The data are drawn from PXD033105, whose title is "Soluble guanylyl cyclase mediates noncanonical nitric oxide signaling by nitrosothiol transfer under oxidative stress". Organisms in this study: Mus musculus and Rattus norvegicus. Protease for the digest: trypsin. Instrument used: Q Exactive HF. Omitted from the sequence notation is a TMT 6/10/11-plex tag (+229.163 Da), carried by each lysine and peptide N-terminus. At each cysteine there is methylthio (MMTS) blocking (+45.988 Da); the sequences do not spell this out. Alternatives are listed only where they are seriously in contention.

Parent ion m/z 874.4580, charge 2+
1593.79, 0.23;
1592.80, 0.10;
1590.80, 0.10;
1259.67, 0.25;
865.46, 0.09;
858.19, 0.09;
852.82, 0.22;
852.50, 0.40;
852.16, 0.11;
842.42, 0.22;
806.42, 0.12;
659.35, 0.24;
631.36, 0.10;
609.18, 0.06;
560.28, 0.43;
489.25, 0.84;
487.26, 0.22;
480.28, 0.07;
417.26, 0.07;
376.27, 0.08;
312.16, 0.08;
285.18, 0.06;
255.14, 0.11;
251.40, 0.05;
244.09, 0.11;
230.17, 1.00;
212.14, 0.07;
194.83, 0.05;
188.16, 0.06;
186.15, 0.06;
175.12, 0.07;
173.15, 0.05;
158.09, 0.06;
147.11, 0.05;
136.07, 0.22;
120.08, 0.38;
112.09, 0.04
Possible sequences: {"SGDAVFLVNEGTGPR": "high, 90%"}
Monoisotopic mass: 1746.9104 Da; Error: -5.1 ppm; Explained intensity: 63%; Bond coverage: 6 of 14; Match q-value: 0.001; Protein match: 4-hydroxyphenylpyruvate dioxygenase-like protein (Hpdl, Q5XIH9); Residues: 49-63; Neutral mass: 1746.901 Da
Ions assigned:
- 230.17: tag ion
- 489.25: b3
- 560.28: b4
- 120.08: imm F
- 1259.67: y12
- 659.35: b5
- 487.26: y5
- 806.42: b6
- 255.14: y2-NH3
- 244.09: internal NE
- 631.36: a5
- 865.46: parent-H2O 2+
- 312.16: y3-NH3
- 175.12: y1
- 158.09: y1-NH3
- 112.09: imm R-NH3